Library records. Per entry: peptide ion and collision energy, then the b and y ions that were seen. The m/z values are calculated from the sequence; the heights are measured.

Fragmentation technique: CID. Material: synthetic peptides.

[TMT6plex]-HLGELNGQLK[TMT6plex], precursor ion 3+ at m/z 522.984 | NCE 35
950.526 0.03 "b7"
893.504 0.05 "b6"
788.483 0.05 "y5"
779.461 0.13 "b5"
674.440 0.20 "y4"
666.377 0.12 "b4"
617.418 0.11 "y3"
600.861 0.04 "y9++"
596.338 0.86 "b9++"
539.796 0.95 "b8++"
537.335 0.02 "b3"
489.360 0.79 "y2"
480.313 0.04 "b2"
475.766 0.30 "b7++"
451.287 0.04 "y6++"
447.256 0.43 "b6++"
394.745 0.04 "y5++"
390.234 0.21 "b5++"
376.276 1.00 "y1"
367.229 0.05 "b1"
337.724 0.02 "y4++"
333.692 0.12 "b4++"
309.213 0.05 "y3++"
245.184 0.01 "y2++"

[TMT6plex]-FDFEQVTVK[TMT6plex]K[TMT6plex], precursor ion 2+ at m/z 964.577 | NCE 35
1552.878 0.25 "b9"
1551.915 0.06 "y9"
1436.888 0.22 "y8"
1289.819 0.10 "y7"
1195.620 0.10 "b8"
1160.777 0.24 "y6"
1096.551 0.12 "b7"
1032.718 0.23 "y5"
995.504 0.29 "b6"
933.650 0.95 "y4"
896.435 0.35 "b5"
832.602 0.28 "y3"
776.942 0.26 "b9++"
768.377 0.40 "b4"
733.534 0.64 "y2"
718.948 1.00 "y8++"
645.413 0.02 "y7++"
639.334 0.12 "b3"
580.892 0.17 "y6++"
516.863 0.01 "y5++"
492.266 0.70 "b2"
377.239 0.16 "b1"
376.276 0.24 "y1"

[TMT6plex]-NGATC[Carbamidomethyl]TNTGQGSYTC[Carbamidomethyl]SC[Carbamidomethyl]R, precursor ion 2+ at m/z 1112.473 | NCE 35
1880.732 0.18 "y17"
1823.711 0.09 "y16"
1802.764 0.03 "b15"
1752.673 0.37 "y15"
1651.626 0.35 "y14"
1642.733 0.10 "b14"
1541.685 0.17 "b13"
1491.595 0.38 "y13"
1390.547 0.43 "y12"
1378.622 0.36 "b12"
1291.590 0.27 "b11"
1276.505 0.69 "y11"
1234.568 0.52 "b10"
1175.457 0.77 "y10"
1118.435 0.03 "y9"
1049.488 0.77 "b8"
990.377 1.00 "y8"
948.441 0.65 "b7"
933.355 0.24 "y7"
912.359 0.04 "y16++"
846.323 0.35 "y6"
834.398 0.38 "b6"
733.350 0.28 "b5"
683.260 0.38 "y5"
638.756 0.03 "y11++"
582.212 0.29 "y4"
573.319 0.20 "b4"
472.272 0.29 "b3"
422.182 0.03 "y3"
401.235 0.28 "b2"
344.213 0.26 "b1"
335.150 0.03 "y2"

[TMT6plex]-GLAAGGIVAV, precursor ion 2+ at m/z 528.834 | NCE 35
868.545 0.89 "b8"
770.477 0.22 "y9"
769.477 1.00 "b7"
471.313 0.44 "b3"
458.297 0.22 "y5"
400.276 0.22 "b2"
288.192 0.33 "y3"
189.123 0.22 "y2"

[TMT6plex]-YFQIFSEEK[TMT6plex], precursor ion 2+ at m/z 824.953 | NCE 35
1273.630 0.36 "b8"
1256.672 0.52 "y8"
1144.588 0.29 "b7"
1109.604 0.37 "y7"
1015.545 0.12 "b6"
981.545 0.51 "y6"
928.513 0.39 "b5"
868.461 1.00 "y5"
781.445 0.76 "b4"
721.393 0.57 "y4"
668.361 0.82 "b3"
634.361 0.20 "y3"
540.302 0.32 "b2"
505.318 0.38 "y2"
393.234 0.41 "b1"
376.276 0.49 "y1"
361.200 0.01 "y4++"

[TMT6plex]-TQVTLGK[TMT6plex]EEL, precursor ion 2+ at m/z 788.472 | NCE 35
1245.725 0.20 "y9"
1117.667 0.31 "y8"
1018.598 0.71 "y7"
917.551 0.34 "y6"
829.498 0.11 "b6"
804.466 0.55 "y5"
772.477 0.26 "b5"
747.445 0.18 "y4"
722.924 1.00 "b9++"
659.393 0.41 "b4"
658.403 0.95 "b8++"
623.366 0.02 "y9++"
593.882 0.36 "b7++"
559.337 0.13 "y8++"
558.345 0.34 "b3"
459.276 0.44 "b2"
331.218 0.16 "b1"

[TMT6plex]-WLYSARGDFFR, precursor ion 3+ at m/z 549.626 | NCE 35
868.442 0.03 "y7"
850.466 0.06 "b5"
797.405 0.01 "y6"
779.429 0.10 "b4"
736.880 0.44 "b10++"
692.397 0.18 "b3"
663.346 0.56 "b9++"
641.304 0.30 "y5"
616.315 0.25 "y10++"
589.811 1.00 "b8++"
584.283 0.05 "y4"
559.773 0.06 "y9++"
532.298 0.12 "b7++"
529.334 0.42 "b2"
503.787 0.40 "b6++"
478.241 0.05 "y8++"
469.256 0.70 "y3"
416.250 0.11 "b1"
399.206 0.03 "y6++"
322.187 0.03 "y2"
175.119 0.16 "y1"

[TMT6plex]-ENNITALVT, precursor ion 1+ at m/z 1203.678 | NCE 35
1084.620 1.00 "b8"
985.552 0.72 "b7"
872.468 0.32 "b6"
801.430 0.13 "b5"
700.383 0.13 "b4"
587.299 0.07 "b3"
473.256 0.01 "b2"